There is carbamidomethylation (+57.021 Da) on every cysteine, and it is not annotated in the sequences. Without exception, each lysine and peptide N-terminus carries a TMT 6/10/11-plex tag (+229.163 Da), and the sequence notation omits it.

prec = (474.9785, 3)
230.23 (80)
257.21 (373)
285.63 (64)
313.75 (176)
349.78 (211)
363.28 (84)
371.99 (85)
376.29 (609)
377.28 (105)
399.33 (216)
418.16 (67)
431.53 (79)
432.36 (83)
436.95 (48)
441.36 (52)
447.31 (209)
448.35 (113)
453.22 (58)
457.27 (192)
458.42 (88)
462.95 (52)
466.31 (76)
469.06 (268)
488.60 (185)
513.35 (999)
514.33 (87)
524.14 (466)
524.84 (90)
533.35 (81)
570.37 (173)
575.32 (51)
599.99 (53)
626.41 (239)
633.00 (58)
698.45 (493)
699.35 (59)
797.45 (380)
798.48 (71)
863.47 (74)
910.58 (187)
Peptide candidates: {"GIGIQVIHK": 0.99}
Molecular formula: C60[13C]8H117N15[15N]2O15 | Calculated mass: 1421.9124 Da | Mass error: +0.9 ppm | Backbone bonds with an ion: 6 of 8 | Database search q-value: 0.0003 | Measured neutral mass: 1421.914 Da | Stretches of unproven order: G1-G3
Marked peaks: 513.35 -> y2, 376.29 -> y1, 698.45 -> b5, 524.14 -> b8^2+, 797.45 -> b6, 257.21 -> y2^2+, 469.06 -> prec-H2O^3+, 626.41 -> y3, 399.33 -> b6^2+, 349.78 -> b5^2+, 457.27 -> b3, 910.58 -> b7, 313.75 -> y3^2+, 570.37 -> b4, 377.28 -> y1 isotope, 514.33 -> y2 isotope, 363.28 -> y4^2+, 798.48 -> b6 isotope, 285.63 -> b4^2+, 699.35 -> b5 isotope

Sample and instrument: Species of origin: Homo sapiens. The enzyme used for digestion was trypsin. The instrument was Orbitrap Fusion Lumos, and the fragmentation method was CID. MS2 resolution: low (0.5 m/z tolerance).